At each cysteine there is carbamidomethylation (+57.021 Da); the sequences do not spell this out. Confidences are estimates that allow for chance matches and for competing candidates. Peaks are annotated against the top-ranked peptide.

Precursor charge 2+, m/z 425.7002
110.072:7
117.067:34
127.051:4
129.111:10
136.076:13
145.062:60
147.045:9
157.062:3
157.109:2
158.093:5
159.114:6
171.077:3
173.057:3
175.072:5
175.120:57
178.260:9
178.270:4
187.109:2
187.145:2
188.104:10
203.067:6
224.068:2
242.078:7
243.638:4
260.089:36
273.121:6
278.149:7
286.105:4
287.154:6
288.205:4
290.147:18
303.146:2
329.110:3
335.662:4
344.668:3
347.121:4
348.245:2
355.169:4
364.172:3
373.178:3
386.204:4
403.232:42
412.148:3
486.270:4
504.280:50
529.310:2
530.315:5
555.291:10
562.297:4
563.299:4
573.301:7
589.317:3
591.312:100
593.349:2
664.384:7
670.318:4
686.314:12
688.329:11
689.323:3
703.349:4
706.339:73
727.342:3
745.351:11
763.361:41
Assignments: 175.120 [y(1)], 290.147 [y(2)], 403.232 [y(3)], 504.280 [y(4)], 591.312 [y(5)], 706.339 [y(6)], 763.361 [y(7)], 145.062 [b(2)], 260.089 [b(3)], 347.121 [b(4)], 157.109 [y(1)-18], 158.093 [y(1)-17], 273.121 [y(2)-17], 386.204 [y(3)-17], 486.270 [y(4)-18], 243.638 [y(4)-18^2+], 573.301 [y(5)-18], 287.154 [y(5)-18^2+], 688.329 [y(6)-18], 344.668 [y(6)-18^2+], 745.351 [y(7)-18], 373.178 [y(7)-18^2+], 127.051 [b(2)-18], 242.078 [b(3)-18], 329.110 [b(4)-18], 117.067 [a(2)], 173.057 [int GD], 175.072 [int DS-28], 203.067 [int DS]
What it could be:
* SGDSTLDR, probability 99%
Theoretical neutral mass: 849.3828 Da; Explained intensity: 77%; Bonds covered: 7 of 7; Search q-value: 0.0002; Source protein: Hypothetical conserved protein (RHE_CH03907, Q2K3D3); Taxon: Rhizobium etli; Order taken from the database: none

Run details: Sampled organism(s): Rhizobium etli CFN 42. Protein cleavage by trypsin. The fragmentation method was HCD, and the measurements were made on LTQ.